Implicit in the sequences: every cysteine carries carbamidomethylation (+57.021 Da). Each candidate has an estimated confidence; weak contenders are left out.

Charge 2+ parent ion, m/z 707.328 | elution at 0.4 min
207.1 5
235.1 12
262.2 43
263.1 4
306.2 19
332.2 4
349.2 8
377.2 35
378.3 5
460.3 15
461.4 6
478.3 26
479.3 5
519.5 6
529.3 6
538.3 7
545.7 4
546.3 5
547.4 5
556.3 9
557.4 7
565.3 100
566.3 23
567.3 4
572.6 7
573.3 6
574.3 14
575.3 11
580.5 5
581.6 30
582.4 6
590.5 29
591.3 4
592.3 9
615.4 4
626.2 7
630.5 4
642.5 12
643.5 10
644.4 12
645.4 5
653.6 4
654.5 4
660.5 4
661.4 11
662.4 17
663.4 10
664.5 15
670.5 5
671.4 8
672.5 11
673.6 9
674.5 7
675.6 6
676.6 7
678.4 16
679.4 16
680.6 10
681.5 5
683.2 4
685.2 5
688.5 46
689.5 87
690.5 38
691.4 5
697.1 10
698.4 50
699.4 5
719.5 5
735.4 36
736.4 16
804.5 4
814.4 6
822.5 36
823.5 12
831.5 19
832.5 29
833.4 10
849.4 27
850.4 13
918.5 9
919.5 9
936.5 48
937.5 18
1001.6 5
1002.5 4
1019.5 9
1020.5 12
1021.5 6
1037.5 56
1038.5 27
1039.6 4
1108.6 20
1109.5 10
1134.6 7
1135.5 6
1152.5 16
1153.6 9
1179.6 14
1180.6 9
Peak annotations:
y2 +SR	262.2
y5 +STN(deam)	565.3
y6 +I	678.4
y7 +G	735.4
y8 +S	822.5
y9 +N	936.5
y10 +T	1037.5
y11 +A	1108.6
y12 +A	1179.6
y12^2	590.5
b2 +YA	235.1
b3 +A	306.2
b6 +ATN	592.3
b7 +S	679.4
b9 +GI	849.4
b12 +STN(deam)	1152.5
y8-H2O	804.5
b6-H2O	574.3
b7-NH3	662.4
b9-H2O	831.5
b9-NH3	832.5
b12-H2O	1134.6
a2	207.1
a4	349.2
y3 or b4	377.2
b5-H2O or y4-H2O	460.3
y4 or b5	478.3
b7-H2O or y6-NH3	661.4
b10-H2O or y9-H2O	918.5
b11-H2O or y10-H2O	1019.5
b11-NH3 or y10-NH3	1020.5
precursor-H2O^2	698.4
y5 M+1	566.3
b7-NH3 M+1	663.4
y8 M+1	823.5
b9-NH3 M+1	833.4
b9 M+1	850.4
y9 M+1	937.5
y10 M+1	1038.5
y11 M+1	1109.5
b12 M+1	1153.6
y12 M+1	1180.6
Putative peptide: YAAATNSGISTN(deam)SR
Confidence: 45%
Alternatives: none close
Observed mass: 1412.641 Da

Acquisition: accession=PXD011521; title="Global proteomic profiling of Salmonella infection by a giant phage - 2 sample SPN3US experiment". Digestion enzyme: trypsin. Data were collected on LTQ Orbitrap Velos. The fragment scans are low resolution (about ±0.5 m/z).